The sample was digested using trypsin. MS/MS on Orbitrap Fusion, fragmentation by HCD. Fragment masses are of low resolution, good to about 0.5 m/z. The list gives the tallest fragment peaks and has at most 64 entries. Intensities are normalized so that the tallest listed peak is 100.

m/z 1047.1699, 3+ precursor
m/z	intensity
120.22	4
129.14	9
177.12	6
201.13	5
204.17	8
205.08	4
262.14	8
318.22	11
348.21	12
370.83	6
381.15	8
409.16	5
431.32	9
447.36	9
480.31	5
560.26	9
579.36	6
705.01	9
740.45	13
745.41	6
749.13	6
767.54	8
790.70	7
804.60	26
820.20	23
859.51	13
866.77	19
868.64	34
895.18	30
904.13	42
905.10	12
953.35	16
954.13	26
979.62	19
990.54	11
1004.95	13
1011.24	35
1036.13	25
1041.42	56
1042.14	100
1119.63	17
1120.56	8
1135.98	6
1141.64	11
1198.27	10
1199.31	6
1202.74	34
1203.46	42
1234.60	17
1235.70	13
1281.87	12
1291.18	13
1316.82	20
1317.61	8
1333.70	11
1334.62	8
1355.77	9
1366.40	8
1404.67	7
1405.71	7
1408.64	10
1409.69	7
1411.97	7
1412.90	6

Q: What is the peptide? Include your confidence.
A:
#1 GFGFVSFERHEDAQKAVDEMNGKELNGK (0.99)

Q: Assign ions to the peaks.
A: 120.22 (immonium F); 129.14 (y1-H2O); 177.12 (a2); 204.17 (y2); 262.14 (b3); 318.22 (y3); 381.15 (a4); 409.16 (b4); 431.32 (y4); 480.31 (a5); 560.26 (y5); 705.01 (b12 2+ or y19 3+); 740.45 (b13 2+); 745.41 (y7); 804.60 (b14 2+); 859.51 (y8); 866.77 (y16 2+); 868.64 (b15 2+); 895.18 (b16-H2O 2+); 904.13 (b16 2+); 953.35 (b17 2+); 990.54 (y9); 1011.24 (b18 2+); 1041.42 (prec-H2O 3+); 1119.63 (y10); 1120.56 (y10 13C); 1198.27 (b21 2+); 1234.60 (y11); 1235.70 (y11 13C); 1281.87 (b23-H2O 2+); 1316.82 (y23 2+); 1333.70 (y12); 1334.62 (y12 13C); 1366.40 (y24 2+); 1404.67 (y13); 1405.71 (y13 13C); 1408.64 (b12); 1409.69 (b12 13C); 1411.97 (b25 2+)

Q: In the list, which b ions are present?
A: b3, b4, b12, b13, b14, b15, b16, b17, b18, b21 and b25.

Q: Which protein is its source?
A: Polyadenylate-binding protein 1 (Pabpc1, P29341), residues 232 to 259 (shared; other genes: 2).

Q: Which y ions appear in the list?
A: y2, y3, y4, y5, y7, y8, y9, y10, y11, y12, y13, y16, y23 and y24.

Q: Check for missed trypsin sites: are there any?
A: 3 (after R9, K15 and K23).